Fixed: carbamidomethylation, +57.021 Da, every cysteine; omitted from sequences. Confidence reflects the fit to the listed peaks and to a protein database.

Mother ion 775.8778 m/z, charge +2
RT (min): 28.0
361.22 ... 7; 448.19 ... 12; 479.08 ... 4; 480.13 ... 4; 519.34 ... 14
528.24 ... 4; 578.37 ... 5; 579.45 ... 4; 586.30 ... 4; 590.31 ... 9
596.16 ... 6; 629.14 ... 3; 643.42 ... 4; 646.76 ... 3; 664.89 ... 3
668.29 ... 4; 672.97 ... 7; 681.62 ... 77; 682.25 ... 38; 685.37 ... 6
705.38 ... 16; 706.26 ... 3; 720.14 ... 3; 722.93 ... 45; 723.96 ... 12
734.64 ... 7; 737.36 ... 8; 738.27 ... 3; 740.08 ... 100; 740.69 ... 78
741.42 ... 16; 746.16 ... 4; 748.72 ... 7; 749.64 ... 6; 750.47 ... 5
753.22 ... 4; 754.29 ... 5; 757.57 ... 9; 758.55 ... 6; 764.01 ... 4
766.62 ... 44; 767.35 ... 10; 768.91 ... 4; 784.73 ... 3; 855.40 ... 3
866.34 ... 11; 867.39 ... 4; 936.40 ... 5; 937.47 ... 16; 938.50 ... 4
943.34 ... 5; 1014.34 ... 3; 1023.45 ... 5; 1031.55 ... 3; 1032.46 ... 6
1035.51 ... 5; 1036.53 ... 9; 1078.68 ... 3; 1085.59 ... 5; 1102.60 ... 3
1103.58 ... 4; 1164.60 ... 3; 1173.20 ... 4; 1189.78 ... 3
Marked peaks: 361.22 y3 | 448.19 y4 | 519.34 y5 | 586.30 a7 | 590.31 y6 | 681.62 y14++ | 685.37 b8 | 737.36 y7 | 738.27 y7 M+1 | 766.62 parent-H2O++ | 866.34 y8 | 867.39 y8 M+1 | 937.47 y9 | 938.50 y9 M+1 | 1032.46 b11 | 1036.53 y10 | 1085.59 b12-H2O | 1103.58 b12 | 1164.60 y12
Peptide: STPTGAVAQ[Deamidated]FAASGER
P(correct): 0.98
PTMs: deamidation on Q9
Molecular formula: C65H103N19O25
Monoisotopic mass: 1549.7373 Da
Explained intensity: 34%
Bonds covered: 10 of 15
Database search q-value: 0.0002
Species: Eubacterium limosum
Measured neutral mass: 1549.741 Da
Order taken from the database: S1-T2, P3-T4, G5-A6, G14-R16

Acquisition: The sample is from Eubacterium limosum. Sample conditions: strain: ATCC 8486; genome: CP019962.1; material: cells; treatment: gamma-butyrobetaine as growth substrate; dose: 50 mM; medium: defined anaerobic low salt medium. Proteins were subjected to digestion with trypsin. Acquired on Orbitrap Fusion. Fragments were measured at unit resolution, so match them within 0.5 m/z.